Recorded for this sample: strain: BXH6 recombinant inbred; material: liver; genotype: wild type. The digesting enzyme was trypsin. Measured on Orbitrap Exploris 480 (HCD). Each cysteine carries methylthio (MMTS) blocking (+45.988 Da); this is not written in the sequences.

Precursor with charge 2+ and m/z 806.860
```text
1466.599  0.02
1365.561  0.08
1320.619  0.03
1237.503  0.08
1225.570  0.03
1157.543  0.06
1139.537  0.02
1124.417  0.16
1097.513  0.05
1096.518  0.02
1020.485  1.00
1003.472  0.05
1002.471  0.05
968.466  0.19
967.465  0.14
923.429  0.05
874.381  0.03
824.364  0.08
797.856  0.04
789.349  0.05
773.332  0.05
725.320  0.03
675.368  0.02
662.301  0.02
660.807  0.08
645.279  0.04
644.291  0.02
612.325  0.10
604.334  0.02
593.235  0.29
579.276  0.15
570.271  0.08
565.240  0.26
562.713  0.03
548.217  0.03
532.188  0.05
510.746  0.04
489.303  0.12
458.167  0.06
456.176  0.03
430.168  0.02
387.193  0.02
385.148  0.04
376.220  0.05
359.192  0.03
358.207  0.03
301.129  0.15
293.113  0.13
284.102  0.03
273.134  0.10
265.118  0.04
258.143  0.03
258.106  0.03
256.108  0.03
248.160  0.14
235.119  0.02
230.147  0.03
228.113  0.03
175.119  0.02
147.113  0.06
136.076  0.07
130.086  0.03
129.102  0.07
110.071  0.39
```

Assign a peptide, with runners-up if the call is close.
YEYHPVCADLQTK
Assignment confidence: near certain, 99%
Other contenders: -

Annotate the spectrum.
110.071 = imm(H); 129.102 = y1-H2O; 130.086 = y1-NH3; 136.076 = imm(Y); 147.113 = y1; 230.147 = y2-H2O; 235.119 = internal HP; 248.160 = y2; 265.118 = a2; 273.134 = internal YH-CO; 293.113 = b2; 301.129 = internal YH; 358.207 = y3-H2O; 359.192 = y3-NH3; 376.220 = y3; 430.168 = internal EYH; 456.176 = b3; 489.303 = y4; 510.746 = y9++; 532.188 = internal PVCAD; 562.713 = b9++; 565.240 = a4; 570.271 = y10-H2O++; 579.276 = y10++; 593.235 = b4; 604.334 = y5; 660.807 = y11++; 675.368 = y6; 789.349 = b6; 797.856 = precursor-H2O++; 824.364 = y7; 923.429 = y8; 1002.471 = y9-H2O; 1003.472 = y9-H2O isotope; 1020.485 = y9; 1124.417 = b9; 1139.537 = y10-H2O; 1157.543 = y10; 1237.503 = b10; 1320.619 = y11; 1365.561 = b11; 1466.599 = b12

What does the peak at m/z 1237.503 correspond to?
mz=1237.503; ion=b10; description=the first 10 residues (YEYHPVCADL), charge 1+

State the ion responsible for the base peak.
The m/z 1020.485 peak is y9, meaning the last 9 residues (PVCADLQTK), charge 1+.